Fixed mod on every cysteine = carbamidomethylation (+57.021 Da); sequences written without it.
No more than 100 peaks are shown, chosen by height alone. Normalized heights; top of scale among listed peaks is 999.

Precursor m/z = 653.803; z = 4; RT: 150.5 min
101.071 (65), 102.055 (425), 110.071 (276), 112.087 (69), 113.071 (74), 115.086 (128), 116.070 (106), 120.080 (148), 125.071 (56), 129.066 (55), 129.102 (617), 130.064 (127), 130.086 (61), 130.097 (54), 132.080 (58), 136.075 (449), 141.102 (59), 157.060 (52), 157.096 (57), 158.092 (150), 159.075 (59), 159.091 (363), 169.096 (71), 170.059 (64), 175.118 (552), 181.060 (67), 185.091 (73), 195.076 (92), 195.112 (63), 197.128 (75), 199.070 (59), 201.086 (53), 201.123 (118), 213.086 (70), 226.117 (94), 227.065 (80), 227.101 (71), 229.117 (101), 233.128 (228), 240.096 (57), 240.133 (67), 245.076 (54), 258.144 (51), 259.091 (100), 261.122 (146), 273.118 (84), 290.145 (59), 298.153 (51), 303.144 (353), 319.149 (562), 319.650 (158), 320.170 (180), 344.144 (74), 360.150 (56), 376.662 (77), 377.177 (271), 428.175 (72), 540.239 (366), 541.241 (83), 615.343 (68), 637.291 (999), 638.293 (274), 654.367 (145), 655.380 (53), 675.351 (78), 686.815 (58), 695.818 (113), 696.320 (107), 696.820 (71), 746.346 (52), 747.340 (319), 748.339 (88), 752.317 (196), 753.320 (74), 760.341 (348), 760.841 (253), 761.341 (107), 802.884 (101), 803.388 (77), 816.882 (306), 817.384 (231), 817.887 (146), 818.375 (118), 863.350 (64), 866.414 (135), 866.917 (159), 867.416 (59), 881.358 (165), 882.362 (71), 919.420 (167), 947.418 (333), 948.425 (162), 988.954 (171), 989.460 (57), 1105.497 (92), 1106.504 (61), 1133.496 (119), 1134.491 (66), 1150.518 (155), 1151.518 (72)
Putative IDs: {"YRPAGSDAEWKEEIVEDPYSDR": "99%"}
Theoretical neutral mass: 2611.1827 Da
Bond coverage: 15 of 21
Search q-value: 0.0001
Explained peaks:
637.29 → y5
319.15 → y5^2
175.12 → y1
136.08 → Imm-Y
102.06 → Imm-E
540.24 → y4
159.09 → Imm-W
303.14 → b2-NH3
760.34 → b13^2
947.42 → b9
747.34 → b7
816.88 → b14^2
638.29 → y5 iso1
377.18 → y3
760.84 → b13^2 iso1
817.38 → b14^2 iso1
233.13 → PY-CO internal
752.32 → y6
320.17 → b2
919.42 → a9
881.36 → y7
948.43 → b9 iso1
866.92 → b15^2 iso1
319.65 → y5^2 iso1
158.09 → y1-NH3
261.12 → PY internal
817.89 → b14^2 iso2
866.41 → b15^2
1133.50 → b10
201.12 → VE-CO internal
818.38 → b8
695.82 → b12^2
696.32 → b12^2 iso1
761.34 → b13^2 iso2
229.12 → VE internal
259.09 → EE internal
226.12 → PAG internal
1105.50 → a10
748.34 → b7 iso1
273.12 → y2-NH3
541.24 → y4 iso1
227.07 → ED-H2O internal
376.66 → y6^2
753.32 → y6 iso1
344.14 → VED internal
185.09 → DP-CO internal
428.18 → PAGSD internal
169.10 → PA internal
696.82 → b12^2 iso2
882.36 → y7 iso1
213.09 → DP internal
112.09 → Imm-R-NH3
240.13 → KE-H2O internal
1134.49 → b10 iso1
101.07 → AG-CO internal
863.35 → y7-H2O
1106.50 → a10 iso1
141.10 → PA-CO internal
867.42 → b15^2 iso2
290.15 → y2
686.82 → b12-H2O^2
360.15 → y3-NH3
129.07 → AG internal
245.08 → ED internal
201.09 → AE internal
258.14 → KE internal

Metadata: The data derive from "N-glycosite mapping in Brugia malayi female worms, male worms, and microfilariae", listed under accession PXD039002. The sample analysed here came from Brugia malayi. Experimental condition: material: whole worms; time: adult male; treatment: PNGase F deglycosylation in 18O water; extract: total tryptic peptides (no enrichment). The proteins were cleaved with trypsin. The experiment used Q Exactive as its mass spectrometer.